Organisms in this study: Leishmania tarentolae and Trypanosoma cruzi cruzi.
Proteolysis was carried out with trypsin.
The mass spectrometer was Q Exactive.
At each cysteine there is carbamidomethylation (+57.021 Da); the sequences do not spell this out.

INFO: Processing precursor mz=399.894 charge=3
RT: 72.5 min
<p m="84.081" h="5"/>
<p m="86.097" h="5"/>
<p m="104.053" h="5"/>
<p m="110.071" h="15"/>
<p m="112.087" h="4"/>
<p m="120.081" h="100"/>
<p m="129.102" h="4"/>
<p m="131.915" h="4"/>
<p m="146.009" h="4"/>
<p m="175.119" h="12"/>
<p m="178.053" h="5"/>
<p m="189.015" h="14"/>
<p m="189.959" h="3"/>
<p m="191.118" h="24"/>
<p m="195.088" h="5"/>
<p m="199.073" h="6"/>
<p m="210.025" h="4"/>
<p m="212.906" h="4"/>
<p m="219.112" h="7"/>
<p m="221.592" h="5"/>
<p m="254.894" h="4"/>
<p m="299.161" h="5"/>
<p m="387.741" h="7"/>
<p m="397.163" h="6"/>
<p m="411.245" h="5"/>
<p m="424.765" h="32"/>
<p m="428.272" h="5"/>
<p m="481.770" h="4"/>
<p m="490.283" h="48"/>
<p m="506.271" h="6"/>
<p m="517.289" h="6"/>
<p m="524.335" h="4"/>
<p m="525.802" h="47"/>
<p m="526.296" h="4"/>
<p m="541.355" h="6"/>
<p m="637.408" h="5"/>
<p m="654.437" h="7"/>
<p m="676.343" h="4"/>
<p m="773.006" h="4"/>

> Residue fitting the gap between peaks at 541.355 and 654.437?
The spacing comes out at 113.082. That corresponds to leucine or isoleucine (L/I), residue mass 113.084.

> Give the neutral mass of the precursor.
1196.660 Da, the result of (m/z minus 1.00728) times 3.

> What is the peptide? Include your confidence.
FAMGHILPRR [very high, 99%]

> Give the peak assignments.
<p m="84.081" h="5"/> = ?
<p m="86.097" h="5"/> = imm(L/I)
<p m="104.053" h="5"/> = imm(M)
<p m="110.071" h="15"/> = imm(H)
<p m="112.087" h="4"/> = imm(R-NH3)
<p m="120.081" h="100"/> = imm(F)
<p m="129.102" h="4"/> = ?
<p m="131.915" h="4"/> = ?
<p m="146.009" h="4"/> = ?
<p m="175.119" h="12"/> = y1
<p m="178.053" h="5"/> = ?
<p m="189.015" h="14"/> = ?
<p m="189.959" h="3"/> = ?
<p m="191.118" h="24"/> = a2
<p m="195.088" h="5"/> = internal GH
<p m="199.073" h="6"/> = ?
<p m="210.025" h="4"/> = ?
<p m="212.906" h="4"/> = ?
<p m="219.112" h="7"/> = b2
<p m="221.592" h="5"/> = ?
<p m="254.894" h="4"/> = ?
<p m="299.161" h="5"/> = ?
<p m="387.741" h="7"/> = y6-NH3++
<p m="397.163" h="6"/> = internal AMGH
<p m="411.245" h="5"/> = y3-NH3
<p m="424.765" h="32"/> = y7++
<p m="428.272" h="5"/> = y3
<p m="481.770" h="4"/> = y8-NH3++
<p m="490.283" h="48"/> = y8++
<p m="506.271" h="6"/> = ?
<p m="517.289" h="6"/> = y9-NH3++
<p m="524.335" h="4"/> = ?
<p m="525.802" h="47"/> = y9++
<p m="526.296" h="4"/> = ?
<p m="541.355" h="6"/> = y4
<p m="637.408" h="5"/> = y5-NH3
<p m="654.437" h="7"/> = y5
<p m="676.343" h="4"/> = ?
<p m="773.006" h="4"/> = ?

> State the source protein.
Ribosomal protein L22p/L17e (C3747_83g181, A0A2V2WL28, Trypanosoma cruzi), residues 8 to 17; it is shared, with other genes numbering 2.

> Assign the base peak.
The m/z 120.081 peak is imm(F), meaning the immonium ion of phenylalanine.

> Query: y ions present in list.
y1, y3, y4, y5, y7, y8 and y9.

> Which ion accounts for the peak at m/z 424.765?
Ion: y7++. m/z: 424.765. Corresponds to the last 7 residues (GHILPRR), charge 2+.